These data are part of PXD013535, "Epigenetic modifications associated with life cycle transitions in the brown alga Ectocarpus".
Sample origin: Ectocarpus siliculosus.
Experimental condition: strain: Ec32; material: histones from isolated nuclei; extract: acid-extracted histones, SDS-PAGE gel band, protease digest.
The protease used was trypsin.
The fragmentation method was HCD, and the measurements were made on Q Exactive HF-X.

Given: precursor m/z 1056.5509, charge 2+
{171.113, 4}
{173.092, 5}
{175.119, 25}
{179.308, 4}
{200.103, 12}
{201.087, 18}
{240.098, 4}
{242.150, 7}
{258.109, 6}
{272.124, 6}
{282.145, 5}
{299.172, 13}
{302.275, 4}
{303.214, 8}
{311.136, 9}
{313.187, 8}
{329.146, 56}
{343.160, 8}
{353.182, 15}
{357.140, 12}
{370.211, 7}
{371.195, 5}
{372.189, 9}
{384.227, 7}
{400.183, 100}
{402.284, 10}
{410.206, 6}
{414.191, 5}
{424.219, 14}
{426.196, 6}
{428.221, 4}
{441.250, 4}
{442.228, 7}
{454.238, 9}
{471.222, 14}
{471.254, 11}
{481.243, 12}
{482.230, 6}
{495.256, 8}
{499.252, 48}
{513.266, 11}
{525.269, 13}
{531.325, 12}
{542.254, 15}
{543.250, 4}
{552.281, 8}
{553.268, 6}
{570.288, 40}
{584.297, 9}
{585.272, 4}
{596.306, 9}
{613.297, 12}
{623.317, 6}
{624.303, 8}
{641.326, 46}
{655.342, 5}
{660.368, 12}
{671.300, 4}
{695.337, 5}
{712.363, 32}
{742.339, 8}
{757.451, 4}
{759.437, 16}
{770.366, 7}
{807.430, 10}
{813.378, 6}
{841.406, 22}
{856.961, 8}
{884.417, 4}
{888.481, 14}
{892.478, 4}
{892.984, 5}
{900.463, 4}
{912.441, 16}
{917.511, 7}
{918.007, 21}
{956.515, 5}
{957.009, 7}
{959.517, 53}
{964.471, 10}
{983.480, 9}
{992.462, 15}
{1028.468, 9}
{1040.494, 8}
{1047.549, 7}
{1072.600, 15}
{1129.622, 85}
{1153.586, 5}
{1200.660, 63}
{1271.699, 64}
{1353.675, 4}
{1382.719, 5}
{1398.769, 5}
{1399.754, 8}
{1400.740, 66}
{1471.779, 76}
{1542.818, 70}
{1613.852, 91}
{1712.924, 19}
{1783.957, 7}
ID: AEQAVAAAEAAGIAEVEEVKR (confidence 99%)
Modified residues: none
Formula: C89H150N26O33
Calculated monoisotopic mass: 2111.0859 Da
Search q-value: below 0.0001
Protein match: NAD(P)-binding domain-containing protein (Esi_0120_0054, D7FIH3)
Measured neutral mass: 2111.087 Da
Order not fixed by the main ion series: A1-E2
Peak annotations:
400.183 → b4
1613.852 → y16
1129.622 → y10
1471.779 → y14
1542.818 → y15
1400.740 → y13
1271.699 → y12
1200.660 → y11
329.146 → b3
959.517 → y8
499.252 → b5
641.326 → b7
570.288 → b6
712.363 → b8
175.119 → y1
841.406 → b9
1712.924 → y17
201.087 → b2
759.437 → y6
912.441 → b10
1072.600 → y9
888.481 → y7
299.172 → int(QAV)
481.243 → b5-H2O
200.103 → int(QA)
531.325 → y4
660.368 → y5
471.254 → a5
402.284 → y3
807.430 → y16 2+
311.136 → b3-H2O
983.480 → b11
372.189 → a4
313.187 → int(AVAA)
552.281 → b6-H2O
303.214 → y2
1040.494 → b12
624.303 → b7-NH3
343.160 → int(AAAE)
856.961 → y17 2+
1783.957 → y18
242.150 → int(AVA)
957.009 → y19 2+ iso1
1047.549 → p-H2O 2+
370.211 → int(QAVA)
553.268 → b6-NH3
258.109 → int(EQ)
482.230 → b5-NH3
272.124 → int(AAE)
623.317 → b7-H2O
956.515 → y19 2+
892.984 → y18 2+ iso1
173.092 → a2
1382.719 → y13-H2O
695.337 → b8-NH3
371.195 → int(GIAE)
1153.586 → b13
240.098 → int(EQ-H2O)
892.478 → y18 2+
171.113 → int(AV)
1353.675 → b15